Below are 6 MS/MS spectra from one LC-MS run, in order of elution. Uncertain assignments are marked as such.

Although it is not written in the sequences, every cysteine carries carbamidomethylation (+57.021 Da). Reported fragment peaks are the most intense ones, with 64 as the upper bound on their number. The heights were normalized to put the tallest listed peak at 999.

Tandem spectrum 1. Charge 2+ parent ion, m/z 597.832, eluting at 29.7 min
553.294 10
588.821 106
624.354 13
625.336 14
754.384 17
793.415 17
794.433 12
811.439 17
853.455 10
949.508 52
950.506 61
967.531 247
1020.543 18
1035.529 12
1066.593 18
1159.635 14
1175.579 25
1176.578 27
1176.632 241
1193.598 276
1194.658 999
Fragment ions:
y8	967.531
y9 +V	1066.593
b5	553.294
b9	1020.543
y5-H2O	624.354
y5-NH3	625.336
y6-NH3	754.384
y7-NH3	853.455
y8-H2O	949.508
y8-NH3	950.506
prec-H2O²⁺	588.821
prec	1194.658
Call: QVPVEVRPDR
Probability: 0.90
Species: Caulobacter vibrioides | Peptide ends: one end was not made by the enzyme

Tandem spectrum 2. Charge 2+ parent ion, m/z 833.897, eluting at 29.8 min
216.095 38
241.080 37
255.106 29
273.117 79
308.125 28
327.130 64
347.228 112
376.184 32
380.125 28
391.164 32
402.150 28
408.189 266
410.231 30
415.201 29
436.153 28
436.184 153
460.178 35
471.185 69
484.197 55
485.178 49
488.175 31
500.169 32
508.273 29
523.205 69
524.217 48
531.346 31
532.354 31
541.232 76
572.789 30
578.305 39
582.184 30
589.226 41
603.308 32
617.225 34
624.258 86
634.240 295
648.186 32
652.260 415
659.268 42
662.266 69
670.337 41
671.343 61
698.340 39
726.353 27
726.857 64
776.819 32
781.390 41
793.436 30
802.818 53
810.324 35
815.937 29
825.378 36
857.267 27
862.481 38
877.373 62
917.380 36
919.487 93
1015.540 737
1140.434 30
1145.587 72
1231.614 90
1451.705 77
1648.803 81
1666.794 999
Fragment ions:
y3 +SLK	347.228
y5 +LA	531.346
y11	1015.540
y11²⁺	508.273
y12²⁺ +E	572.789
y13 +S	1231.614
y15 +GY	1451.705
y15²⁺	726.353
b2 +SQ	216.095
b3 +G	273.117
b4 +Y	436.184
b5 +S	523.205
b6 +E	652.260
b9 +PGA	877.373
y16-H2O²⁺	781.390
b3-H2O	255.106
b6-H2O	634.240
b10-NH3	917.380
a4	408.189
a6	624.258
prec-NH3²⁺	825.378
prec	1666.794
int. GYS	308.125
Call: SQGYSEPGAGSDLASLK
Probability: 0.99
Species: Caulobacter vibrioides | Peptide ends: one end was not made by the enzyme

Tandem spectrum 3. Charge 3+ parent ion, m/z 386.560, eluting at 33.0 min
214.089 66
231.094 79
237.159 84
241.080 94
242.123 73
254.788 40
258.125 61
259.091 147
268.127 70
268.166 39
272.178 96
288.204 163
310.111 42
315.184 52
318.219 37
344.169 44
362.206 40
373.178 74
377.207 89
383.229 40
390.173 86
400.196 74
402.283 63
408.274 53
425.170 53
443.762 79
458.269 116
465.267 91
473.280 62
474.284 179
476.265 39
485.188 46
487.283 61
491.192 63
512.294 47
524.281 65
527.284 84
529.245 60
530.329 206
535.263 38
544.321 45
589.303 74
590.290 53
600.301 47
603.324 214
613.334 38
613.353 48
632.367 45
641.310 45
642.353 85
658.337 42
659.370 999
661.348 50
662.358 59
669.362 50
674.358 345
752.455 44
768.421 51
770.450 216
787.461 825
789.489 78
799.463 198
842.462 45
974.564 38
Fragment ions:
y2 +LR	288.204
y4 +EI	530.329
y5 +E	659.370
y6 +K	787.461
y7²⁺ +W	487.283
y5-NH3	642.353
y6-NH3	770.450
Call: LAWKEEILR
Probability: 0.98
Species: Caulobacter vibrioides | Peptide ends: one end was not made by the enzyme

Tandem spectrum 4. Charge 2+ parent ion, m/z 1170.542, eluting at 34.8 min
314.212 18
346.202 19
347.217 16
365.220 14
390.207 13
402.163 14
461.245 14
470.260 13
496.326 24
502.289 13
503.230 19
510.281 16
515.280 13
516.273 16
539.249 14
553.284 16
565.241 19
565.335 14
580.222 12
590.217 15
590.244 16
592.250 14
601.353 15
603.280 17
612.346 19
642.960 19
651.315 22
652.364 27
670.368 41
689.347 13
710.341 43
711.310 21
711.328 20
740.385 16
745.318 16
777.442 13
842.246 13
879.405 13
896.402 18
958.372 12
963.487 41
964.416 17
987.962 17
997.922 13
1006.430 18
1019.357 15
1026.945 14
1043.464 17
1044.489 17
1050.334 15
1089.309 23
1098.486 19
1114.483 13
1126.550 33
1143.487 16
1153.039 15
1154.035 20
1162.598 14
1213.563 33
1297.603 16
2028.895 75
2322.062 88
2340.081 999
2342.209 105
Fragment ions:
y4	346.202
y7 +SNY	710.341
y9 +GQ(+0.98)	896.402
y10 +F	1043.464
y19²⁺	964.416
y20 +T	2028.895
b6	601.353
b10	963.487
b11 +Y	1126.550
b13 +GN	1297.603
y20-NH3²⁺	1006.430
b7-H2O	670.368
prec	2340.081
Call: IVVTTSSSGMYGNFGQ(+0.98)SNYGAAK
Probability: 0.35
Alternatives: IVVTTSSSGMYGNFGQSN(+0.98)YGAAK [0.15]

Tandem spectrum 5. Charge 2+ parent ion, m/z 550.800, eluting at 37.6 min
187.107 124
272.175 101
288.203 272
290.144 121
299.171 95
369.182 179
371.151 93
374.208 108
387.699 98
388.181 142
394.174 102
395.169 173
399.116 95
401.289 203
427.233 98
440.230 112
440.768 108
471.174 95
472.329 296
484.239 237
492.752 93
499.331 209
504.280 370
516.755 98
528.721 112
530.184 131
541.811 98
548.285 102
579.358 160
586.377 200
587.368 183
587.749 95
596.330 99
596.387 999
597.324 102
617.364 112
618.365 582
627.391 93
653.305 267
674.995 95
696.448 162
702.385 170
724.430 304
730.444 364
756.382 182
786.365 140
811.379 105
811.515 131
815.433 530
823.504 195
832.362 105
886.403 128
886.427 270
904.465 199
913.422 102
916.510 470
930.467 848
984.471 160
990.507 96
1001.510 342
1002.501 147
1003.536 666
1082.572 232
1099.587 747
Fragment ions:
y4	504.280
y5 +L	617.364
y6 +I	730.444
y8 +GE	916.510
y9 +S	1003.536
b4	371.151
b5 +I	484.239
b6 +L	597.324
y3-NH3	388.181
Call: PSGEILVTER
Probability: 0.99
Species: Caulobacter vibrioides | Peptide ends: one end was not made by the enzyme

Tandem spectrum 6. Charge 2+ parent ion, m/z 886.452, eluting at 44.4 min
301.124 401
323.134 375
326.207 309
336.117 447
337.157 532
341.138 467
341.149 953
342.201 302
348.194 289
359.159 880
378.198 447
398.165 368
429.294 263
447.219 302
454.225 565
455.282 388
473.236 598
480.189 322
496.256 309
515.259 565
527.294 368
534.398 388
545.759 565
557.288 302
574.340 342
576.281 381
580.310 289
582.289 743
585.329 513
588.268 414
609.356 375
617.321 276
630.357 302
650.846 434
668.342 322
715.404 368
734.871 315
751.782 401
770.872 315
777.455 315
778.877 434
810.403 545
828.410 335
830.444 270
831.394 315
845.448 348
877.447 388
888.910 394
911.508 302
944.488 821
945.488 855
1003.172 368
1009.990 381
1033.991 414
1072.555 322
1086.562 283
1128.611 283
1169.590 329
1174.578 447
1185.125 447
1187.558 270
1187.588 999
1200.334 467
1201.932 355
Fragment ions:
y4	496.256
y6 +TA	668.342
y7 +Y	831.394
y8 +L	944.488
y9 +Q	1072.555
y10 +N(+0.98)	1187.588
y11²⁺ +L	650.846
b4	359.159
b6 +LL	585.329
b8 +N(+0.98)Q	828.410
b4-H2O	341.149
b5-H2O	454.225
b8-H2O	810.403
b10-H2O	1086.562
prec-H2O²⁺	877.447
int. LLN(+0.98)	342.201
y8+i	945.488
Call: EAASLLN(+0.98)QLYTAFMAK
Probability: 0.90
Alternatives: EAASLLNQ(+0.98)LYTAFMAK [0.05]
Species: Caulobacter vibrioides

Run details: The specimen is from Caulobacter vibrioides NA1000. Recorded for this sample: strain: NA1000; material: whole cells. The protein sample was treated with trypsin for digestion. Source instrument: timsTOF Pro.